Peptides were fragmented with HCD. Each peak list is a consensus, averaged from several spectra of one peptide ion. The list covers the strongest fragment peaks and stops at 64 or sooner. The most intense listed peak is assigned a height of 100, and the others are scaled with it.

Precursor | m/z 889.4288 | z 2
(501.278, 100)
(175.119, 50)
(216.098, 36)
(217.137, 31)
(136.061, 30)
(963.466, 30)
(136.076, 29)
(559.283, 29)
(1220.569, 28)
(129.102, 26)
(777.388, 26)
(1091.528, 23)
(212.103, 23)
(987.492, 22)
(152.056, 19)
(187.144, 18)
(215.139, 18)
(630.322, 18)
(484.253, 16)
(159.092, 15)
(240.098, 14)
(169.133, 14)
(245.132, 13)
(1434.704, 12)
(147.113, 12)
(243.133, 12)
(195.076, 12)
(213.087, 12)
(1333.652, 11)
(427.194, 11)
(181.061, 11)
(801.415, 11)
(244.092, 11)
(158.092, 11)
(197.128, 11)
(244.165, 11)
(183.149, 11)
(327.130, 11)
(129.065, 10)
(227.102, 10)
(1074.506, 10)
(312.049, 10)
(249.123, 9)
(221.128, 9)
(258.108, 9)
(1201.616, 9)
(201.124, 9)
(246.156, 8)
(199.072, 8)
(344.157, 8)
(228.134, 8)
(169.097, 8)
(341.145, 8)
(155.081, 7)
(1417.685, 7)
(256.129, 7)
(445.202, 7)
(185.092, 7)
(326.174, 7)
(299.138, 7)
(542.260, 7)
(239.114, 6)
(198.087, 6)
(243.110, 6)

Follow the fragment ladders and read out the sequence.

With a charge of 2+, the precursor at m/z 889.4288 amounts to 1776.843 Da as a neutral molecule.

The y ladder begins at 19.018 (water plus a proton) and is read from the C-terminus:
y1 175.119: +156.101 = R
y2 246.156: +71.037 = A
y 501.278: +255.122 = a stretch that the mass alone does not identify
y 630.322: +129.044 = E
y 777.388: +147.066 = F
y 963.466: +186.078 = W
y 1091.528: +128.062 = Q
y 1220.569: +129.041 = E
y 1333.652: +113.083 = L/I
y 1434.704: +101.052 = T
Remaining mass between the last y ion and MH+: 343.15 = a stretch that the mass alone does not identify

The b ions, taken from the N-terminus, build up from a proton (1.007):
b2 216.098: +215.091 = a gap, perhaps N + T, or Q + S
b3 344.157: +128.059 = Q
b4 445.202: +101.045 = T

From these steps alone: <215.091>QTLEQWFE<255.122>AR. Mass does not tell L from I, so L stands for either.

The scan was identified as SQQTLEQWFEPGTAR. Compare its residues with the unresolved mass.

Gap 215.091 -> SQ (215.091)
Gap 255.122 -> PGT (255.122)
The peptide's calculated mass is 1776.843 Da.

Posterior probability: 0.99
Annotation: 175.119 (y(1)+); 246.156 (y(2)+); 501.278 (y(5)+); 630.322 (y(6)+); 777.388 (y(7)+); 963.466 (y(8)+); 1091.528 (y(9)+); 1220.569 (y(10)+); 1333.652 (y(11)+); 1434.704 (y(12)+); 216.098 (b(2)+); 344.157 (b(3)+); 445.202 (b(4)+); 158.092 (y(1)-NH3+); 484.253 (y(5)-NH3+); 1074.506 (y(9)-NH3+); 1417.685 (y(12)-NH3+); 198.087 (b(2)-H2O+); 199.072 (b(2)-NH3+); 327.130 (b(3)-NH3+); 427.194 (b(4)-H2O+); 155.081 (int. PG); 187.144 (int. TL-CO); 197.128 (int. TL-H2O); 215.139 (int. TL); 227.102 (int. EP); 240.098 (int. EQ-H2O); 243.133 (int. LE); 256.129 (int. PGT); 258.108 (int. EQ); 159.092 (W immonium)